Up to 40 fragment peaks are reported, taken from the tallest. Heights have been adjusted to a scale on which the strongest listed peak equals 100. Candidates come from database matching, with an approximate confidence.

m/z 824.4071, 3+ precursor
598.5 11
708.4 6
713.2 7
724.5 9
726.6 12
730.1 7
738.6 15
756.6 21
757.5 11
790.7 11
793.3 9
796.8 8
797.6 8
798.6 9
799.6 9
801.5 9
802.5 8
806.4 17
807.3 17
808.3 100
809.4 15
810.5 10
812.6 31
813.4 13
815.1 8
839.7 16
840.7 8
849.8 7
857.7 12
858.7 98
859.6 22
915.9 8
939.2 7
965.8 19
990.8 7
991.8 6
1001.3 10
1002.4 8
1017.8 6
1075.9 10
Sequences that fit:
- LEDIATLTPSSIDEM[Oxidation]IQEFFR | good, 90%
Formula: C109H171N25O38S
Theoretical neutral mass: 2470.1938 Da
Error: +2.3 ppm
Bonds covered: 8 of 20
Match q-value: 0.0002
Residues whose order the peaks leave open: L1-I4, T6-L7, P9-M15, E18-F19, F20-R21
Fragment ions:
y4 598.5
y5 726.6
b7-H2O 738.6
b7 756.6
b7+i 757.5
y13(2+) 808.3
y6 839.7
y6+i 840.7
b8 857.7
y14(2+) 858.7
y16(2+) 965.8
y17(2+) 1001.3
b19(2+) 1075.9

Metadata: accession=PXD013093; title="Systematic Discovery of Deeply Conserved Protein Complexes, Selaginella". The sample was prepared from Selaginella moellendorffii. Sample details: run type: fraction series; material: green tissue; extract: native protein extract, size exclusion chromatography; fraction: SEC fraction 23. Protein cleavage by trypsin. Which instrument? Orbitrap Fusion Lumos. Fragment masses are of low resolution, good to about 0.5 m/z.